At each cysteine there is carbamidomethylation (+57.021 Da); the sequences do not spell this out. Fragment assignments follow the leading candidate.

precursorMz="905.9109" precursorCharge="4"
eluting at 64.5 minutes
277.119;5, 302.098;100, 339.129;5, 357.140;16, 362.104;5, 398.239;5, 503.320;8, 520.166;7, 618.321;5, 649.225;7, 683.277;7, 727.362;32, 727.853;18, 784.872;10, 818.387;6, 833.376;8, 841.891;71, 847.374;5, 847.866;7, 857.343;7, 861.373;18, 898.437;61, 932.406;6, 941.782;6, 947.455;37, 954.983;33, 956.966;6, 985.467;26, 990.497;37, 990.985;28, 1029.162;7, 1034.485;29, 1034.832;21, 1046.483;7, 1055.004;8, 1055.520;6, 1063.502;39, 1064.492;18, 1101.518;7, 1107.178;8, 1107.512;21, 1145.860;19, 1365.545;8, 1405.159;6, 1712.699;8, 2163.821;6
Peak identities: y(5) 503.32 | y(12)^2 618.32 | y(14)^2 +SM 727.36 | y(15)^2 +D 784.87 | y(16)^2 +N 841.89 | y(17)^2 +L 898.44 | y(18)^2 +L 954.98 | y(19)^2 +A 990.50 | y(20)^2 +E 1055.00 | y(26)^3 947.46 | y(27)^3 +N 985.47 | y(28)^3 +F 1034.49 | y(29)^3 +S 1063.50 | y(30)^3 +M 1107.18 | b(3) +ADD 302.10 | b(5) +MS 520.17 | b(12) 1365.55 | b(12)^2 683.28 | b(15) +FEA 1712.70 | y(16)-NH3^2 833.38 | b(6)-H2O 649.23 | int(FE) 277.12 | int(DDM) 362.10 | y(30)^3 iso1 1107.51
ID: ADDMSFNPTRDDFEALLNDSMGGRDFAEGTVVK
Estimated probability: 0.90
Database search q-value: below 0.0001; From protein: 30S ribosomal protein S1 (CCNA_03702, A0A0H3CCW5); Protein positions: 2-34; Residues whose order the peaks leave open: A1-D3, P8-D12, S20-M21, G22-E28, G29-K33

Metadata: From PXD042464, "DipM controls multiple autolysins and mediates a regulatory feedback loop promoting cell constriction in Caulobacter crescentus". The sample originates from Caulobacter vibrioides. Conditions of this sample: strain: NA1000 derivative; material: cells; extract: anti-FLAG co-immunoprecipitation after formaldehyde crosslinking. Protease: trypsin. The instrument was Q Exactive Plus, and the fragmentation method was HCD.